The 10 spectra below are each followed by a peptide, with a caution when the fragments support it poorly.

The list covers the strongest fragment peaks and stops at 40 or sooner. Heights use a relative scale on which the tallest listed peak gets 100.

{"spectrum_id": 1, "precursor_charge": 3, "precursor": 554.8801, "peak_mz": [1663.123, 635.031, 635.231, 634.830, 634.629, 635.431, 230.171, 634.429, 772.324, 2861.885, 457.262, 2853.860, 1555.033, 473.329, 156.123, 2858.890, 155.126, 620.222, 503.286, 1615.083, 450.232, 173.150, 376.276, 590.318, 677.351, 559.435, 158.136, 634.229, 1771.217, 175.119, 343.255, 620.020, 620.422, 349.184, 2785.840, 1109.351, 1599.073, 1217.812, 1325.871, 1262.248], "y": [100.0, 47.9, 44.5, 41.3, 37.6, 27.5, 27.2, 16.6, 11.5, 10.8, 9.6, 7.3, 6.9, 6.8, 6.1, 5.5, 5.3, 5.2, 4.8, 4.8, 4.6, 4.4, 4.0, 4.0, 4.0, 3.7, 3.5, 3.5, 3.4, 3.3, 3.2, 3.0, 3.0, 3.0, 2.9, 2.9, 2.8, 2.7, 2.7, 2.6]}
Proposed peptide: (+229.16)-LC(+57.02)SSS(+79.97)SS(+79.97)DTSSR - very low, 35%; (+229.16)-LC(+57.02)SSSS(+79.97)S(+79.97)DTSSR - very low, 25%; (+229.16)-LC(+57.02)SSS(+79.97)S(+79.97)SDTSSR - very low, 20%
The doubt is over which residue is modified.
Marked peaks, taking the likeliest candidate: cleaved tag (230.17), b2 (503.29), y4 (450.23), b3 (590.32), b4 (677.35), y1 (175.12), b1 (343.26), y3 (349.18)

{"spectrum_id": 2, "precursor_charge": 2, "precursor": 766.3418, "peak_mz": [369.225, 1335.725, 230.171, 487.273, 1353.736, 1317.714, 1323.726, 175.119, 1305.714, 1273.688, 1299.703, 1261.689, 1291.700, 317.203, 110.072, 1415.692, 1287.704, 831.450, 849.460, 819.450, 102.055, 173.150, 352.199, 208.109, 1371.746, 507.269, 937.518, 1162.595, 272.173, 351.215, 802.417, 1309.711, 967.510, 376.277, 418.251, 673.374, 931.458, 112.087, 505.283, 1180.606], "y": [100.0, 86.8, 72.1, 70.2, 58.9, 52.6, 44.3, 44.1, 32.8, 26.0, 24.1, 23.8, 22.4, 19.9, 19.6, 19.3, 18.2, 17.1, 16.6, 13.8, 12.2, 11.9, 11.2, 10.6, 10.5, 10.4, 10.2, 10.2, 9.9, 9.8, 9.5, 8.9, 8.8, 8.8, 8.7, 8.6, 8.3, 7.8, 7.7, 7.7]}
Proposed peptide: (+229.16)-STS(+79.97)PINSS(+79.97)PPR - high, 85%; (+229.16)-STS(+79.97)PINS(+79.97)SPPR - very low, 10%
The doubt is over which residue is modified.
Formula: C55[13C]4H101N16[15N]O26P2
Marked peaks, taking the likeliest candidate: y3 (369.23), cleaved tag (230.17), b3-H3PO4 (487.27), y1 (175.12), b1 (317.20), y8-H3PO4 (849.46), y3-NH3 (352.20), y2 (272.17), y3-H2O (351.22), b2 (418.25), imm(R-NH3) (112.09)

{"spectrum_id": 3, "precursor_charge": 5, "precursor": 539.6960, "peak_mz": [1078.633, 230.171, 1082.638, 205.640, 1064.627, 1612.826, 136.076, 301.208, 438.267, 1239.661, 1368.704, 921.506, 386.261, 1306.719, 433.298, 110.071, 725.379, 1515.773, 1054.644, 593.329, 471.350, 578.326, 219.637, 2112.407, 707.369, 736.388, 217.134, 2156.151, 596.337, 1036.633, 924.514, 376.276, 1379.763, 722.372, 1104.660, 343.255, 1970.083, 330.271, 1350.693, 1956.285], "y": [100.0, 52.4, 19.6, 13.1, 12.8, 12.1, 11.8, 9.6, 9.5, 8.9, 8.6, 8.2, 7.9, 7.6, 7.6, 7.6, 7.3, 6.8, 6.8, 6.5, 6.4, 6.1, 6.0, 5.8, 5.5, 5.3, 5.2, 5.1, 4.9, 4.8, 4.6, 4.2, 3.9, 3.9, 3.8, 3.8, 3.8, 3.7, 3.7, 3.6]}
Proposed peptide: (+229.16)-AHTGEK(+229.16)PFEC(+57.02)K(+229.16)EC(+57.02)GK(+229.16) - very high, 99%
Formula: C106[13C]16H196N26[15N]4O33S2 | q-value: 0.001
Marked peaks: cleaved tag (230.17), b6 (1082.64), b6-H2O (1064.63), y9 (1612.83), b1 (301.21), b2 (438.27), y6 (1239.66), y7 (1368.70), y2 (433.30), imm(H) (110.07), b5 (725.38), y8 (1515.77), a6 (1054.64), y3 (593.33), b4-H2O (578.33), b2²⁺ (219.64), b5-H2O (707.37), y12 (2156.15), b4 (596.34), y1 (376.28), y4 (722.37), y10 (1970.08), y7-H2O (1350.69)

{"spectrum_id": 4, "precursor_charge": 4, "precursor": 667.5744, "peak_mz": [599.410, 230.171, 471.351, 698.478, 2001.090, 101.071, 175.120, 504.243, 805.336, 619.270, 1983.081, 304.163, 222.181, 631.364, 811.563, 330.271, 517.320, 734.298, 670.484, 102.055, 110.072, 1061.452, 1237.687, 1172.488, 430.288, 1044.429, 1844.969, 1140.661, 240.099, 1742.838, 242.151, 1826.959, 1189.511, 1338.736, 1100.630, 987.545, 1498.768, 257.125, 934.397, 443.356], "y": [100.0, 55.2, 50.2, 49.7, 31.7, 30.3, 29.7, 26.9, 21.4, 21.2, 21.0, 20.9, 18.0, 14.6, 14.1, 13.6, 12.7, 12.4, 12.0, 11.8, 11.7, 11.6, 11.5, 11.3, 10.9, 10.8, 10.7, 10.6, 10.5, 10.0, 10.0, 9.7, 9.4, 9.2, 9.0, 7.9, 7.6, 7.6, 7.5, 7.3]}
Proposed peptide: (+229.16)-SLSNTEDEC(+57.02)THLK(+229.16)EM(+15.99)NER - high, 90%
Formula: C102[13C]8H181N29[15N]2O41S2 | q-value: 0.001
Marked peaks: cleaved tag (230.17), y1 (175.12), y2 (304.16), b4 (631.36), b3 (517.32), imm(E) (102.06), imm(H) (110.07), y8-CH4SO (1237.69), b2 (430.29), y12-CH4SO (1742.84), y9-CH4SO (1338.74), y7-CH4SO (1100.63), y6-CH4SO (987.55), y10-CH4SO (1498.77)

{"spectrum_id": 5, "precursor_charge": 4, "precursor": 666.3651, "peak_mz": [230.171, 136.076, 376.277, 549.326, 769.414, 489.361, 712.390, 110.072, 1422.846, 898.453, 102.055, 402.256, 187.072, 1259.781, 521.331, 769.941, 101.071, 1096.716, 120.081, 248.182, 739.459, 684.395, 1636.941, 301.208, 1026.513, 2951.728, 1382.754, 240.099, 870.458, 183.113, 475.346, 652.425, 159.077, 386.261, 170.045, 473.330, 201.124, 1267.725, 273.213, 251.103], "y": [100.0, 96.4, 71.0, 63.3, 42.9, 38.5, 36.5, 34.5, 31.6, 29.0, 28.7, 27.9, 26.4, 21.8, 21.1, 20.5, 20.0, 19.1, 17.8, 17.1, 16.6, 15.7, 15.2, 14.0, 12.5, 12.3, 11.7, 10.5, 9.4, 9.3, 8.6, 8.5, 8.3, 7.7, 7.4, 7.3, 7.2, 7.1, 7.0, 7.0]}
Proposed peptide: (+229.16)-ATFYGEQVDYYK(+229.16)SYIK(+229.16) - very high, 99%
Formula: C118[13C]12H191N22[15N]3O34 | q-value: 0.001
Marked peaks: cleaved tag (230.17), imm(Y) (136.08), y1 (376.28), b3 (549.33), b5 (769.41), y2 (489.36), b4 (712.39), y7 (1422.85), b6 (898.45), imm(E) (102.06), b2 (402.26), internal GE (187.07), y6 (1259.78), a3 (521.33), imm(Q) (101.07), y5 (1096.72), imm(F) (120.08), y4 (739.46), a4 (684.40), y9 (1636.94), b1 (301.21), b7 (1026.51), a6 (870.46), y3 (652.43), internal GE-CO (159.08), a1 (273.21), internal SY (251.10)

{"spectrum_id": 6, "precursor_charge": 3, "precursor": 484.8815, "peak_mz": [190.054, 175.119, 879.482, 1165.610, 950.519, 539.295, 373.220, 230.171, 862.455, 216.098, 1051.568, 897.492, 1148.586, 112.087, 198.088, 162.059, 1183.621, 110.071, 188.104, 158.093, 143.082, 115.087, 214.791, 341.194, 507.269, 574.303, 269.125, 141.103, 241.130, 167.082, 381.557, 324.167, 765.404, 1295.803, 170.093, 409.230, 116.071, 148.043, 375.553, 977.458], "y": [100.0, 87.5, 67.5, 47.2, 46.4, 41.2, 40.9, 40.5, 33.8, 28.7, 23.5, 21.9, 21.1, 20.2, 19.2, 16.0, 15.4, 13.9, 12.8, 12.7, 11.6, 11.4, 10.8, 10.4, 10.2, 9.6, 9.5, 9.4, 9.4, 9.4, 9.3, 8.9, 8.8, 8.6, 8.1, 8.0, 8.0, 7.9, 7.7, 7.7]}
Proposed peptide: (+42.01)-M(+15.99)NTAPSRPS(+79.97)PTR - high, 95%
Formula: C55H94N19O23PS
Marked peaks: b1 (190.05), y1 (175.12), y8-H3PO4 (879.48), y11-H3PO4 (1165.61), y9-H3PO4 (950.52), y5-H3PO4 (539.30), y3 (373.22), internal NT (216.10), y10-H3PO4 (1051.57), imm(R-NH3) (112.09), internal NT-H2O (198.09), a1 (162.06), internal NT-CO (188.10), y1-NH3 (158.09), internal PSR (341.19), y8 (977.46)

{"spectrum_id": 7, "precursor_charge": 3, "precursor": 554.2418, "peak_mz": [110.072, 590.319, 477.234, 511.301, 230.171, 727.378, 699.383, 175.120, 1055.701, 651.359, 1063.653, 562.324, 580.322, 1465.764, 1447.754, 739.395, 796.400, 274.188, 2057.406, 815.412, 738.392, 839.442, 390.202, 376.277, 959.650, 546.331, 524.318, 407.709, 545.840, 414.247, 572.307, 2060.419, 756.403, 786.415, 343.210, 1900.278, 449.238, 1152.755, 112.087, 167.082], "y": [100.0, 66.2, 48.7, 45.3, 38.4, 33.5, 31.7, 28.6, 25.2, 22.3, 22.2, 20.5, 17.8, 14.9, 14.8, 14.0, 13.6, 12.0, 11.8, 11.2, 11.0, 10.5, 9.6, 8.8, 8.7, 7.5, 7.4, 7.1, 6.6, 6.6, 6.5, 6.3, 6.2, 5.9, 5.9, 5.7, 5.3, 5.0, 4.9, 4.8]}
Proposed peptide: (+229.16)-C(+57.02)SLHSAS(+79.97)PAS(+79.97)VR - high, 95%
Formula: C59[13C]4H108N19[15N]O26P2S | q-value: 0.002
Marked peaks: imm(H) (110.07), b3 (590.32), b2 (477.23), y5-H3PO4 (511.30), cleaved tag (230.17), b4 (727.38), a4 (699.38), y1 (175.12), a3 (562.32), b5-H2O (796.40), y2 (274.19), b1 (390.20), b5²⁺ (407.71), y4-H3PO4 (414.25), b3-H2O (572.31), y3-H3PO4 (343.21), a2 (449.24), imm(R-NH3) (112.09)

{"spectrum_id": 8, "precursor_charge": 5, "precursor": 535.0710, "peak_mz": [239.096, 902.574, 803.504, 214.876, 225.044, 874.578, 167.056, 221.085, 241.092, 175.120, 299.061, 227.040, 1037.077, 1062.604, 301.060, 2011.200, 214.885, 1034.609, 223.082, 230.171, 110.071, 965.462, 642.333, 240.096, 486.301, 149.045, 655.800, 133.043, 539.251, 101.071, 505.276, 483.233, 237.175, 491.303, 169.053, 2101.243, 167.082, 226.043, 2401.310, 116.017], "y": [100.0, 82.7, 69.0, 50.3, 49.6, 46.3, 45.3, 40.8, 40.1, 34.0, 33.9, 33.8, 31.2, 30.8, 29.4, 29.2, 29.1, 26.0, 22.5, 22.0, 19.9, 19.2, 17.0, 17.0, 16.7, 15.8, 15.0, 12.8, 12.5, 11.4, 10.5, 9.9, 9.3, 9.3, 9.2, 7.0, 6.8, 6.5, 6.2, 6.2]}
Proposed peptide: (+229.16)-SEK(+229.16)VC(+57.02)QTADTQGHEHQTTR - high, 90%
Formula: C103[13C]8H181N33[15N]2O39S | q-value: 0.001
Marked peaks: b4 (902.57), b3 (803.50), a4 (874.58), y1 (175.12), b5 (1062.60), a5 (1034.61), cleaved tag (230.17), imm(H) (110.07), y8 (965.46), y5 (642.33), imm(C(cam)) (133.04), imm(Q) (101.07), y4 (505.28), y8²⁺ (483.23)

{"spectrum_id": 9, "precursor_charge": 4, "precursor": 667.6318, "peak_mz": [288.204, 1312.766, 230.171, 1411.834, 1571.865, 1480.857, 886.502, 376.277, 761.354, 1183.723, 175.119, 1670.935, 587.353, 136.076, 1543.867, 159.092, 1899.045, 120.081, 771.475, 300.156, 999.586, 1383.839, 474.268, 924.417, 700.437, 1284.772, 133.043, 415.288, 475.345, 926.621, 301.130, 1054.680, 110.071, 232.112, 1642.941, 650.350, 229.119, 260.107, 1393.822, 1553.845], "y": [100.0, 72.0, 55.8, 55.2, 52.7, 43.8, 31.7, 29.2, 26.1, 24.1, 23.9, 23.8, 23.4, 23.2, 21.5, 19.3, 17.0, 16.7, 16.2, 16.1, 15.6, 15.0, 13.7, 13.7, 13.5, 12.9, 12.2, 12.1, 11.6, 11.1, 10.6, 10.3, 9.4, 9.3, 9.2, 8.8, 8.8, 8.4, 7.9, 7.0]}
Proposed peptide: (+229.16)-EEASDYLELDTIK(+229.16)NLVK(+229.16) - high, 90%
Formula: C111[13C]12H202N23[15N]3O38 | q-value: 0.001
Marked peaks: cleaved tag (230.17), y1 (376.28), b5 (761.35), imm(Y) (136.08), b6 (924.42), y2 (475.35)

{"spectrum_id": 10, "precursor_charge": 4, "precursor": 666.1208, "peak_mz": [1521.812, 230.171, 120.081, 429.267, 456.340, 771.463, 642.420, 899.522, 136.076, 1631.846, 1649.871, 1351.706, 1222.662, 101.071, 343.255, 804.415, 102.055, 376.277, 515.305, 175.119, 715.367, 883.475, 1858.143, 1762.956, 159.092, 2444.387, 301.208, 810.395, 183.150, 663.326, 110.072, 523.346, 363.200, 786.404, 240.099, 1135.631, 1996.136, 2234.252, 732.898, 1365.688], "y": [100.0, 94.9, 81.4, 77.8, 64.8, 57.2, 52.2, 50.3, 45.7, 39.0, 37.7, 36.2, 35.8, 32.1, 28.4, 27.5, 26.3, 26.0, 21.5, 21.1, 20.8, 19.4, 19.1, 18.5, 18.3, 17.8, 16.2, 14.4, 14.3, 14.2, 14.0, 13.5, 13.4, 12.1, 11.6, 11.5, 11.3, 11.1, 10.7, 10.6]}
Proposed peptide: (+229.16)-LLWEQLQGLESSK(+229.16)QAETSR - very high, 99%
Formula: C111[13C]8H195N29[15N]2O37 | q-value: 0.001
Marked peaks: y12 (1521.81), cleaved tag (230.17), b2 (456.34), b4 (771.46), b3 (642.42), b5 (899.52), y13-H2O (1631.85), y13 (1649.87), y10 (1351.71), y9 (1222.66), imm(Q) (101.07), b1 (343.26), imm(E) (102.06), y1 (175.12), y14 (1762.96), imm(W) (159.09), y3 (363.20), y8 (1135.63), y11²⁺ (732.90)

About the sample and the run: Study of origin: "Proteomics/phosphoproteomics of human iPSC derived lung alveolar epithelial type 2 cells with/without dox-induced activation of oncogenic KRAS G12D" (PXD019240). Species: Homo sapiens. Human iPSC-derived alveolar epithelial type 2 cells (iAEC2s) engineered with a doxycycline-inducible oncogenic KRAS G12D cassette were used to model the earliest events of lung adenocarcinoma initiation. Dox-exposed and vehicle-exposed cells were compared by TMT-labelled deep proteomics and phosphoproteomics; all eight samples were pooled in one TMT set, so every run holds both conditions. Digestion was done with trypsin. Acquired on Q Exactive HF-X. Multiply charged fragments may be listed at their singly charged m/z, since the data were charge-deconvoluted.